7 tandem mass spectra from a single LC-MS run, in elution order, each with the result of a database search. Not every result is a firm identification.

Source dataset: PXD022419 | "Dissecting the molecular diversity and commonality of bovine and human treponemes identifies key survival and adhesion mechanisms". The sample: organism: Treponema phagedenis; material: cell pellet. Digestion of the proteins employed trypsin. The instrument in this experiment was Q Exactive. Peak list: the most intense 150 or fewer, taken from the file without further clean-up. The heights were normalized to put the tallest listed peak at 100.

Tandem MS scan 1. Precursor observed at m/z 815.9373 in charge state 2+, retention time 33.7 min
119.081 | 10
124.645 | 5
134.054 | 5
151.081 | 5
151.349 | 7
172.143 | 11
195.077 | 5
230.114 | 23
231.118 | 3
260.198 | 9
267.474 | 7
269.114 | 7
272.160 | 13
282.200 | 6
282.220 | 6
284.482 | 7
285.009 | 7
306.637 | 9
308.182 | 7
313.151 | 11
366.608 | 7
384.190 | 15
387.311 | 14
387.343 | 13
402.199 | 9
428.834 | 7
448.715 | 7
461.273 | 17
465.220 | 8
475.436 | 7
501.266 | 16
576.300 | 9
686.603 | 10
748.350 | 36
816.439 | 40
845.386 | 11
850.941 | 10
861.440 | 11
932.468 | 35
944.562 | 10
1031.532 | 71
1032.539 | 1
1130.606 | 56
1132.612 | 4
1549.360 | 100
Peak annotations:
230.114 b2
231.118 b2 13C
272.160 internal TAV
313.151 b3-H2O
384.190 b4-H2O
402.199 b4
461.273 y3
501.266 b5
576.300 y4
748.350 y6
861.440 y7
932.468 y8
1031.532 y9
1032.539 y9 13C
1130.606 y10
Peptide matches:
  TQTAVVVAIGDDK[Carbamidomethyl]EK: 70%
Neutral mass: 1629.860 Da

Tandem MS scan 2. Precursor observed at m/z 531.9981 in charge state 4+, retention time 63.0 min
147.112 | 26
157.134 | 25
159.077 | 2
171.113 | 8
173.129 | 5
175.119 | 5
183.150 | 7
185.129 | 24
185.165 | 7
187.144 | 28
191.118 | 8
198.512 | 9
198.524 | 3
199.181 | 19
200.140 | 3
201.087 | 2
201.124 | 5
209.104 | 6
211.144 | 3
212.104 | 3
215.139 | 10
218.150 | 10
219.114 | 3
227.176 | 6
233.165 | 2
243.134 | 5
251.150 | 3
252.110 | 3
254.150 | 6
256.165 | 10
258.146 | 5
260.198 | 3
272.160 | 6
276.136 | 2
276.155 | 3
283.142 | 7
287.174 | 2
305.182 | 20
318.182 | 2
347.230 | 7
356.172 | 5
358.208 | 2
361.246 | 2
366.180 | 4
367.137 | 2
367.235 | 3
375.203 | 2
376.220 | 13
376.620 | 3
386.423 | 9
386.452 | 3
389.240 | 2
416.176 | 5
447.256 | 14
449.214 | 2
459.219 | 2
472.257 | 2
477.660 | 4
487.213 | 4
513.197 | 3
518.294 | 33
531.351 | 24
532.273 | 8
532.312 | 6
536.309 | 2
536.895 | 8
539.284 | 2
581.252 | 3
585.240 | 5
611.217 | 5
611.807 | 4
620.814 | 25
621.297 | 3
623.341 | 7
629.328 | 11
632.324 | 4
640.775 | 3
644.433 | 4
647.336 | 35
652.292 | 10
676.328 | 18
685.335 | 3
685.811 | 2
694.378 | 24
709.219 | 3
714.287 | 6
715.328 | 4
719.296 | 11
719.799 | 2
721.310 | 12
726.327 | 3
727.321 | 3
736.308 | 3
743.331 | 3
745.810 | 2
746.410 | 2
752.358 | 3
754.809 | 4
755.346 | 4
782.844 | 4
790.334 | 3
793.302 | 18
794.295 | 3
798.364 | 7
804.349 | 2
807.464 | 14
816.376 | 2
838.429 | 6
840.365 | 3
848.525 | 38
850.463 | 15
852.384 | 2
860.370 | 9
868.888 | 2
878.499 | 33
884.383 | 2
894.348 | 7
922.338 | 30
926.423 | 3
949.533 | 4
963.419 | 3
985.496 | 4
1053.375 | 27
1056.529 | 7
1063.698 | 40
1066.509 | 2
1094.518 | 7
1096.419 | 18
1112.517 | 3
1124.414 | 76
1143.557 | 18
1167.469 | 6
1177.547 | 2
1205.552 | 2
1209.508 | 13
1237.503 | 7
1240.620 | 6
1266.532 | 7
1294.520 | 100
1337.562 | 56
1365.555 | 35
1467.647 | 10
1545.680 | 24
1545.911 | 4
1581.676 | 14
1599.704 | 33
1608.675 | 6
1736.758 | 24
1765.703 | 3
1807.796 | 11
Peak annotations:
147.112 y1
157.134 internal AL-CO
159.077 internal AS
171.113 b2
185.129 internal AL
191.118 internal FA-CO
200.140 y2-H2O
201.087 internal EA
201.124 y2-NH3
209.104 internal AH
215.139 internal IE-CO
218.150 y2
219.114 internal FA
243.134 internal IE
252.110 internal HN
287.174 y3-H2O
305.182 y3
318.182 b3
356.172 internal FAH
358.208 y4-H2O
367.137 internal HND
376.220 y4
447.256 y5
518.294 y6
629.328 y7-H2O
647.336 y7
652.292 y19³⁺
743.331 y15²⁺
755.346 b7
804.349 b15²⁺
860.370 y17-NH3²⁺
868.888 y17²⁺
894.348 a8
922.338 b8
1053.375 b9
1096.419 a10
1124.414 b10
1209.508 a11
1237.503 b11
1266.532 a12
1294.520 b12
1337.562 a13
1365.555 b13
1467.647 y15-H2O
1581.676 y16-H2O
1599.704 y16
1736.758 y17
1807.796 y18
Peptide matches:
  GIFAHNDEMALGAIEAAASAK with a calcium ion in place of two protons (+37.947 Da); the site is not settled: 90%
Neutral mass: 2123.963 Da

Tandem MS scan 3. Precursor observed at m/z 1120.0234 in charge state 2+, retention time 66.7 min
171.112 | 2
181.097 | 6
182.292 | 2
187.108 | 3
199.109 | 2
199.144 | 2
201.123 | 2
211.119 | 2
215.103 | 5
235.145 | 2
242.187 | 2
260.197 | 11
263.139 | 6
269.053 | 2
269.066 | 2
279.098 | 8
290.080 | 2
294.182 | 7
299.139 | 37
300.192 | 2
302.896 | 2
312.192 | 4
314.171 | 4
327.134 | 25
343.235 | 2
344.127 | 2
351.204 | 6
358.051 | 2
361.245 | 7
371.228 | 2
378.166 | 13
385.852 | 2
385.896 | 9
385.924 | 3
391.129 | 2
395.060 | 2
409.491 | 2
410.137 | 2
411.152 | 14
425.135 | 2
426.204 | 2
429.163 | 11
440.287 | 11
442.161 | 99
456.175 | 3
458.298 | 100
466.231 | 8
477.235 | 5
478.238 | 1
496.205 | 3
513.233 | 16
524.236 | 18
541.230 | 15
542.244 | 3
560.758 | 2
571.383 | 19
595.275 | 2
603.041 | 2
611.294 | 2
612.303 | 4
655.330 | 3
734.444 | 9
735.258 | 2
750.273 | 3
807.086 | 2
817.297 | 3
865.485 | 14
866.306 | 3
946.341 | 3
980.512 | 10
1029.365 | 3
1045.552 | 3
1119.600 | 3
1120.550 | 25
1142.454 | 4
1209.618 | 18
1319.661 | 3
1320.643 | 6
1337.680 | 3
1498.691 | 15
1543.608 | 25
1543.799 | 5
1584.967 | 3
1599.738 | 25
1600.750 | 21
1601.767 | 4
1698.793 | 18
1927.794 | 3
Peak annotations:
171.112 internal PT-CO
181.097 internal PT-H2O
187.108 internal DV-CO
199.109 internal PT
199.144 internal VV
201.123 internal VT
215.103 internal DV
242.187 y2-H2O
260.197 y2
279.098 internal YD
290.080 internal C[Carbamidomethyl]Q[Deamidated]
294.182 internal LPT-H2O
299.139 a2
300.192 internal VVT
312.192 internal LPT
314.171 internal DVV
327.134 b2
343.235 y3-H2O
361.245 y3
378.166 internal YDV
391.129 internal TC[Carbamidomethyl]Q[Deamidated]
410.137 internal DMY
440.287 y4-H2O
442.161 b3
458.298 y4
477.235 internal YDVV
478.238 internal YDVV 13C
513.233 a4
541.230 b4
571.383 y5
734.444 y6
865.485 y7
980.512 y8
1209.618 y10
1320.643 y11-H2O
1498.691 y12
1599.738 y13
1600.750 y13 13C
1601.767 y13 13C2
1698.793 y14
Peptide matches:
  YYDVVTC[Carbamidomethyl]Q[Deamidated]TQDMYLPTLK: 95%
PTMs: carbamidomethylation on C7 and deamidation on Q8; Chemical formula: C100H151N21O33S2; Share of listed intensity explained: 71%; Bonds covered: 13 of 17; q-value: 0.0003; Neutral mass: 2238.032 Da; Residues the ladder does not order: C7-Q8, T9-Q10, L17-K18

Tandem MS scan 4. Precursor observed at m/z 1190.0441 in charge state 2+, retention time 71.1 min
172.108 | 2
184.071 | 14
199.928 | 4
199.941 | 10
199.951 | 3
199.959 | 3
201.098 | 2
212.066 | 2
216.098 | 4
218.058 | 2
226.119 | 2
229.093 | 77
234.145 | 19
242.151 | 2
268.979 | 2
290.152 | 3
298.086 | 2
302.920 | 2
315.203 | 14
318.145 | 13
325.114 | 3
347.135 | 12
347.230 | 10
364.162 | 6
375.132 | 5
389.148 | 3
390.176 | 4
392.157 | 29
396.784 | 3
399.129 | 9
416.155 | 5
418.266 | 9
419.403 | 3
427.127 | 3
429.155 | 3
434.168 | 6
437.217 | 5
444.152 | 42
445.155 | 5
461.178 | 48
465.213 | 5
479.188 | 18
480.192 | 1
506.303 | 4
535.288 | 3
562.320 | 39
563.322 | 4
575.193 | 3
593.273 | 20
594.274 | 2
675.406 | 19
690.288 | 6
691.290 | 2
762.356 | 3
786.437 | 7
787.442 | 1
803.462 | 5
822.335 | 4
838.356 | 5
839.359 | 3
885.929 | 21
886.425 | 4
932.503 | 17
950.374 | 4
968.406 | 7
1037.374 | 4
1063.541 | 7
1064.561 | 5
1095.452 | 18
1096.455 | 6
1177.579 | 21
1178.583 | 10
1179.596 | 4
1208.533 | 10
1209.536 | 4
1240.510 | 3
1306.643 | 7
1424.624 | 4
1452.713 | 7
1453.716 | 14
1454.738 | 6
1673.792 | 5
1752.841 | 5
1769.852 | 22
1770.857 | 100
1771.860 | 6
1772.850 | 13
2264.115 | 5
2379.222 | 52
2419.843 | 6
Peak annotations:
201.098 a2
212.066 b2-NH3
216.098 internal GSA
229.093 b2
234.145 y2
242.151 internal QI
318.145 internal PGY
347.230 y3
364.162 a3
375.132 b3-NH3
389.148 internal MEQ
390.176 internal FQN
392.157 b3
418.266 y4
461.178 b4-H2O
465.213 internal PGYF
479.188 b4
480.192 b4 13C
562.320 y6
563.322 y6 13C
593.273 internal PGYFQ
594.274 internal PGYFQ 13C
675.406 y7
786.437 y8-NH3
787.442 y8-NH3 13C
803.462 y8
932.503 y9
1063.541 y10
1177.579 y11
1178.583 y11 13C
1179.596 y11 13C2
1452.713 y13
1752.841 y16-NH3
1769.852 y16
Peptide matches:
  [Carbamidomethyl]-GNYSMPGYFQNMEQIGSALSK: 70%
Neutral mass: 2378.074 Da

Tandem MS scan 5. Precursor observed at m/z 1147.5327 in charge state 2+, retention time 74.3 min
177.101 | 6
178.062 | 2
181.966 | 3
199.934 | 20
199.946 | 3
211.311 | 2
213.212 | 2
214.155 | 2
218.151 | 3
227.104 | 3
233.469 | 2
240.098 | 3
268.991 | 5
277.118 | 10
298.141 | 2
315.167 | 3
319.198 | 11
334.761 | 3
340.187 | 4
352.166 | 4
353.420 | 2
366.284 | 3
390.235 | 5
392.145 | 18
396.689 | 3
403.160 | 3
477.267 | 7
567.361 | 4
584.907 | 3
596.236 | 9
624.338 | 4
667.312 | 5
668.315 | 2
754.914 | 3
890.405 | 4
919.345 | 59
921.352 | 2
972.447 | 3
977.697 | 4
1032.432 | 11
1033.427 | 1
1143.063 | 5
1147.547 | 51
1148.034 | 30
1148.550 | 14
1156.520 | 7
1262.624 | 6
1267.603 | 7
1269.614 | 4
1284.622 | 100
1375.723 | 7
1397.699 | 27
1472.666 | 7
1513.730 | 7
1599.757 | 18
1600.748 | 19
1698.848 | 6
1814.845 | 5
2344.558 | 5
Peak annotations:
177.101 a2
218.151 y2
319.198 y3
352.166 b3
390.235 y4
392.145 internal FED
477.267 y5
596.236 b5
624.338 y6
919.345 b8
1032.432 b9
1033.427 b9 13C
1375.723 y13
1599.757 y15
1600.748 y15 13C
Peptide matches:
  GFFEDVSDLPGLQENFSATAK and a sodium ion in place of a proton (+21.982 Da), position not fixed by the fragments: 90%
Neutral mass: 2293.051 Da

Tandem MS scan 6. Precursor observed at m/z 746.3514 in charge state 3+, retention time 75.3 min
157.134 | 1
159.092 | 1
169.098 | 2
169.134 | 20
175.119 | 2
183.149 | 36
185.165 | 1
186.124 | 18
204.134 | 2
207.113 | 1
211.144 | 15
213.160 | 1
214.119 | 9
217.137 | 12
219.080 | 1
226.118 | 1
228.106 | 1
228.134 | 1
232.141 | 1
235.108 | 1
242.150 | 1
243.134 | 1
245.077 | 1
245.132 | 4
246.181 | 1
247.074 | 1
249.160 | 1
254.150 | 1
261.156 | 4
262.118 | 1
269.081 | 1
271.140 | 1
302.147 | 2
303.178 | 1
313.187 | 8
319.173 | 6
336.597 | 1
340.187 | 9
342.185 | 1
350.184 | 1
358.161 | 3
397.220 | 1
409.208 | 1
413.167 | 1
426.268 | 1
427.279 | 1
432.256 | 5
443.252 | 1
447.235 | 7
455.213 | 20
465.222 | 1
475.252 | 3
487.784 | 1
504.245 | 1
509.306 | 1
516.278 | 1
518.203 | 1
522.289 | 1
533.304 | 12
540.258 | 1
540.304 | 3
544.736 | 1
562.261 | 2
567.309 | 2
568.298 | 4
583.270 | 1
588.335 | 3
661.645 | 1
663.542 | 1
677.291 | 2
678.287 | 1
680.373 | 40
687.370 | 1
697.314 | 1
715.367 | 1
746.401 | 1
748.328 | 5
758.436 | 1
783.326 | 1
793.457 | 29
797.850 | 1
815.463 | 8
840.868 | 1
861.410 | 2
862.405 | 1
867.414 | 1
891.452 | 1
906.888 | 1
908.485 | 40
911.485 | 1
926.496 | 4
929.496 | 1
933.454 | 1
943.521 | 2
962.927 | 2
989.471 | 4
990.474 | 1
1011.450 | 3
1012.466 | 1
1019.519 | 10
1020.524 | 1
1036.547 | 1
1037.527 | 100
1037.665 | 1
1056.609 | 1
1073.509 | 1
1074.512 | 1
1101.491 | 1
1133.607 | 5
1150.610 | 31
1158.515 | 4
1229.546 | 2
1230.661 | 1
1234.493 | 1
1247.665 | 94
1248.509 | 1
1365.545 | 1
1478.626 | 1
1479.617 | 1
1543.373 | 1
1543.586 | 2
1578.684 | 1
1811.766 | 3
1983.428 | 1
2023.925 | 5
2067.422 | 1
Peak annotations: none made
Peptide matches: unidentified
Neutral mass: 2236.032 Da

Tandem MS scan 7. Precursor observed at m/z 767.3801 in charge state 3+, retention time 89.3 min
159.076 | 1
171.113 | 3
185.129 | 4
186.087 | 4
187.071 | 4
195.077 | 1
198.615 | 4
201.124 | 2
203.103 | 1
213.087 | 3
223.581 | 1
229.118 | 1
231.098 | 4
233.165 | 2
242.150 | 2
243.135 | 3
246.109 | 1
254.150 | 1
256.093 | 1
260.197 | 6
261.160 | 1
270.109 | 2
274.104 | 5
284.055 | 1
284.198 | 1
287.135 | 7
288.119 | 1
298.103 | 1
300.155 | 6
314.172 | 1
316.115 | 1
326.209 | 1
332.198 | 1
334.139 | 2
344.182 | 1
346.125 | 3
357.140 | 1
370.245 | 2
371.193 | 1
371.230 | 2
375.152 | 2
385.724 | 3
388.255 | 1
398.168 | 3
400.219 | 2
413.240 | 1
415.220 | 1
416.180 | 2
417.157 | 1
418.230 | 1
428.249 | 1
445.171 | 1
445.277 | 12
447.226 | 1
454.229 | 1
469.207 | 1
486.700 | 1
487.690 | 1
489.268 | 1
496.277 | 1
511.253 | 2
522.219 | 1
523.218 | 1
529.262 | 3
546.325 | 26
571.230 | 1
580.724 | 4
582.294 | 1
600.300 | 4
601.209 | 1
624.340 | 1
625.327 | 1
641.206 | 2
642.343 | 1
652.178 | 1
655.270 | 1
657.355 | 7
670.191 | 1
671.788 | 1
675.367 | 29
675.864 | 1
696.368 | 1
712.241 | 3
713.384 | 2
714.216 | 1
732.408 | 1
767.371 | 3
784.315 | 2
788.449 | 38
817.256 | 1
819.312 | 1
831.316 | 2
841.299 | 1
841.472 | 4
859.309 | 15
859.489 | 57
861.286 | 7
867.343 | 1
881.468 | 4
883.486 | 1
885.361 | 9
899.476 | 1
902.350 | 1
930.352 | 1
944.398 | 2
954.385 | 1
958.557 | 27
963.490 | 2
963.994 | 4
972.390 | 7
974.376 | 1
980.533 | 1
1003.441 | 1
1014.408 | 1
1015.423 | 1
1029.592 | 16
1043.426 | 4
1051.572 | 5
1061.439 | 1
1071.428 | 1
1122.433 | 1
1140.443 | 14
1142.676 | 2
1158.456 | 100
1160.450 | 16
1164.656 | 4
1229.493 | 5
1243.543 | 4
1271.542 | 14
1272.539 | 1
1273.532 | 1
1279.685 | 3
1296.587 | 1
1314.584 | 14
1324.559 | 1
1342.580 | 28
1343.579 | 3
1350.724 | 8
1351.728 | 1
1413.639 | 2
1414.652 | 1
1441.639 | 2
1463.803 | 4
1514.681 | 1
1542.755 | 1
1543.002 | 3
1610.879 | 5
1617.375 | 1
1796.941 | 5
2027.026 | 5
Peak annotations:
159.076 internal TG
171.113 internal AV
185.129 internal IA
186.087 internal GQ
187.071 internal GE
203.103 internal ET-CO
213.087 internal ET-H2O
231.098 internal ET
233.165 internal FI-CO
242.150 internal QI
243.135 internal LE
246.109 a3
256.093 b3-H2O
260.197 y2
261.160 internal FI
270.109 internal GET-H2O
274.104 b3
284.198 internal LAV
287.135 internal TGQ
288.119 internal GET
298.103 internal EDA-H2O
314.172 internal ALE
316.115 internal EDA
332.198 internal AFI
334.139 internal DAF
344.182 internal LET
346.125 internal TED
357.140 b4-H2O
370.245 y3-H2O
371.230 y3-NH3
375.152 b4
385.724 y7-H2O²⁺
388.255 y3
400.219 internal TGQI
413.240 internal VALE
415.220 internal ALET
416.180 internal ETGQ
428.249 y4-NH3
445.277 y4
447.226 internal DAFI
469.207 internal FIAD[Cation:Na]
546.325 y5
601.209 b6-H2O
657.355 y6-H2O
675.367 y6
732.408 y14²⁺
788.449 y7
819.312 b8-H2O
859.489 y8
958.557 y9
963.490 y18²⁺
963.994 y18²⁺ 13C
1003.441 b10-H2O
1029.592 y10
1140.443 b11-H2O
1142.676 y11
1158.456 b11
1243.543 a12
1271.542 b12
1272.539 b12 13C
1273.532 b12 13C2
1279.685 y12
1314.584 a13
1324.559 b13-H2O
1342.580 b13
1343.579 b13 13C
1350.724 y13
1351.728 y13 13C
1441.639 b14
1463.803 y14
1610.879 y15
1796.941 y17
2027.026 y19
Peptide matches:
  SGETEDAFIADLAVALETGQIK with a sodium ion in place of a proton (+21.982 Da) (unlocalised): 90%
Neutral mass: 2299.118 Da